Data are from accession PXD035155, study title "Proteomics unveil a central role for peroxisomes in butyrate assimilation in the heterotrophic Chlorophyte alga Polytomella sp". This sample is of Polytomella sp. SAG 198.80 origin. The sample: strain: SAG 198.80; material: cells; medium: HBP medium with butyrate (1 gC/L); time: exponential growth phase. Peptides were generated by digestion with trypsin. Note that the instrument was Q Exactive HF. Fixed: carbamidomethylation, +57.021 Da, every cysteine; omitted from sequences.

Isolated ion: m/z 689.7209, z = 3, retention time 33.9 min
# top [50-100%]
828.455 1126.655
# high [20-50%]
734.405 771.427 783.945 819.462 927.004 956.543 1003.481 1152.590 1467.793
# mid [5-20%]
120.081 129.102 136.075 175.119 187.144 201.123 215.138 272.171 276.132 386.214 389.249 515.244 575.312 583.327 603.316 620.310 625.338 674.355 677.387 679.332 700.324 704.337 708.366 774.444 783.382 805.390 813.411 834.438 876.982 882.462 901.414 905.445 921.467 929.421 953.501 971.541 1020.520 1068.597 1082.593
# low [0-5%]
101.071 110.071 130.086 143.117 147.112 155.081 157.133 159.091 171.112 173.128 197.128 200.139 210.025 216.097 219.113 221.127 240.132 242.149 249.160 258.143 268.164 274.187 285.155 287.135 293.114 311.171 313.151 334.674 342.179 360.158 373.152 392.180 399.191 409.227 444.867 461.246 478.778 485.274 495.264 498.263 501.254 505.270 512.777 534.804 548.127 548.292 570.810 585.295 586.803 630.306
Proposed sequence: TLTNAVNNLGLKGPVADTLR (prob. 99%)
Precursor mass error: -3.6 ppm; Backbone bonds with an ion: 12 of 19; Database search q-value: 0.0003; Source protein: Alpha-1,4 glucan phosphorylase (PPAR00522_LOCUS10682, A0A7S0V133); Residues: 128-147
What each peak is:
* 828.455 = y8
* 1126.655 = y11
* 956.543 = y9
* 1467.793 = y14
* 771.427 = y7
* 927.004 = y18++
* 783.945 = y15++
* 819.462 = y16++
* 734.405 = y14++
* 187.144 = a2
* 575.312 = y5
* 386.214 = y7++
* 389.249 = y3
* 677.387 = y13++
* 175.119 = y1
* 215.138 = b2
* 287.135 = internal-TNA
* 285.155 = internal-NAV
* 501.254 = b5
* 478.778 = y9++
* 216.097 = internal-TN
* 143.117 = internal-AV-CO
* 268.164 = internal-PVA
* 171.112 = internal-AV
* 155.081 = internal-GP
* 197.128 = b2-H2O